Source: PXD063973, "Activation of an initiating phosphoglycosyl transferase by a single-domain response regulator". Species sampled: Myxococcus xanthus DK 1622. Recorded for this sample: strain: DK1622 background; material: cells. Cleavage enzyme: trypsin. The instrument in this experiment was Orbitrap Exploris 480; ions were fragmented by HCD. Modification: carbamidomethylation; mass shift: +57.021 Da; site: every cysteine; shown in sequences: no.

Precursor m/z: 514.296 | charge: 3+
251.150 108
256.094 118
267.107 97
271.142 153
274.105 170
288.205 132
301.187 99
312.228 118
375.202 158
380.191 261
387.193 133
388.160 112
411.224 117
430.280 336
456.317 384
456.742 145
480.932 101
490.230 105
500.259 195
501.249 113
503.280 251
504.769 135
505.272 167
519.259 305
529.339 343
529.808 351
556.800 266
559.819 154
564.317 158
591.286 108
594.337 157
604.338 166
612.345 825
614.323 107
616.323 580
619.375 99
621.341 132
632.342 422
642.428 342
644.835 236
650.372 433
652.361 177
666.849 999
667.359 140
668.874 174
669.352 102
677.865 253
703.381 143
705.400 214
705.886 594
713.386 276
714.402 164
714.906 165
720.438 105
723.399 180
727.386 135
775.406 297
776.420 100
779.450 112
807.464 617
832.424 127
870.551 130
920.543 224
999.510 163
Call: LQLEHISTYPLVK (0.99)
Modified residues: none
Monoisotopic mass: 1539.8661 Da
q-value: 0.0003
Protein match: carbonic anhydrase (cynT, Q1D328)
Location: 161-173
Measured neutral mass: 1539.866 Da
Residues the ladder does not order: L3-H5, P10-K13
Peak annotations: 380.19 is internal LEH; 411.22 is b7^2; 456.32 is y4; 619.38 is y5; 621.34 is b5; 650.37 is y11^2; 705.40 is y12-H2O^2; 705.89 is y12-NH3^2; 714.40 is y12^2; 714.91 is y12^2+i; 720.44 is y6; 807.46 is y7; 920.54 is y8